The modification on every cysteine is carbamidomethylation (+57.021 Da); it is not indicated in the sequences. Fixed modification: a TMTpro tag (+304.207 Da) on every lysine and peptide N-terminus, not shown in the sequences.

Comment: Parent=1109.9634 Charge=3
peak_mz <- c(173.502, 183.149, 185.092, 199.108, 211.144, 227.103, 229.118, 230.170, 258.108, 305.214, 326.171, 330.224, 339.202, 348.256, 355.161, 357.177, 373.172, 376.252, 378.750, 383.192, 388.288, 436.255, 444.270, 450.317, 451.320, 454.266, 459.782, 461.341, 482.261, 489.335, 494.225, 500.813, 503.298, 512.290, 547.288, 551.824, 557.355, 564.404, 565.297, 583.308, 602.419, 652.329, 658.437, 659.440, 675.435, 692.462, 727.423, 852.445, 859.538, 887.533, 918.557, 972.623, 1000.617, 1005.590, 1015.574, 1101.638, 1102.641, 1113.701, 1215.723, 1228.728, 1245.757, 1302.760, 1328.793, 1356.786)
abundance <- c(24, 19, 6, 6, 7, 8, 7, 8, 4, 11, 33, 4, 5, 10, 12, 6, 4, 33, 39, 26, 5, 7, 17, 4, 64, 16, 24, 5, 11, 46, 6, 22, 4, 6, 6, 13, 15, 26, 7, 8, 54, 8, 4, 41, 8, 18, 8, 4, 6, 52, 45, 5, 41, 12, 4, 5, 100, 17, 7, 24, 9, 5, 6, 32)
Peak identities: 451.320 (y1+ +K); 564.404 (y2+ +L); 692.462 (y3+ +Q); 918.557 (y5+ +PE); 459.782 (y5++); 1005.590 (y6+ +S); 503.298 (y6++); 1102.641 (y7+ +P); 551.824 (y7++); 1215.723 (y8+ +L); 1302.760 (y9+ +S); 376.252 (b1+ +A); 489.335 (b2+ +I); 602.419 (b3+ +L); 659.440 (b4+ +G); 887.533 (b6+ +PM); 1000.617 (b7+ +L); 1113.701 (b8+ +L); 1228.728 (b9+ +D); 1356.786 (b10+ +Q); 675.435 (y3-NH3+); 348.256 (a1+); 461.341 (a2+); 859.538 (a6+); 972.623 (a7+); 1328.793 (a10+); 183.149 (internal PL-CO); 185.092 (internal PS); 199.108 (internal PE-CO); 211.144 (internal PL); 227.103 (internal PE); 229.118 (internal LD); 258.108 (internal EQ); 326.171 (internal PLD); 339.202 (internal QPL); 355.161 (internal PEQ); 357.177 (internal LDQ); 373.172 (internal DGVT); 383.192 (internal PLDG); 482.261 (internal PLDGV); 583.308 (internal PLDGVT); 652.329 (internal PSPEQL); 305.214 (cleaved tag)
Interpretation: AILGPMLLDQPLDGVTSSLPSPEQLK
Confidence: very high, 99%
Other candidates: none in contention
Modifications: only the fixed ones; Precursor mass error: +0.8 ppm; Intensity explained: 80%; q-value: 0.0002; Measured neutral mass: 3326.868 Da; Stretches of unproven order: P5-M6, P11-S17, P22-E23

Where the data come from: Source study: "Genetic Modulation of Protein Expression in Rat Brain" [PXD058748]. Source species: Rattus norvegicus. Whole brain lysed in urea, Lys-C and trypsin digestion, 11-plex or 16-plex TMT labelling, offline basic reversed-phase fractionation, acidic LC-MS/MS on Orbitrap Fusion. Recorded for this sample: material: whole brain. The peptides come from proteins digested with trypsin. The instrument was Orbitrap Fusion, and the fragmentation method was HCD.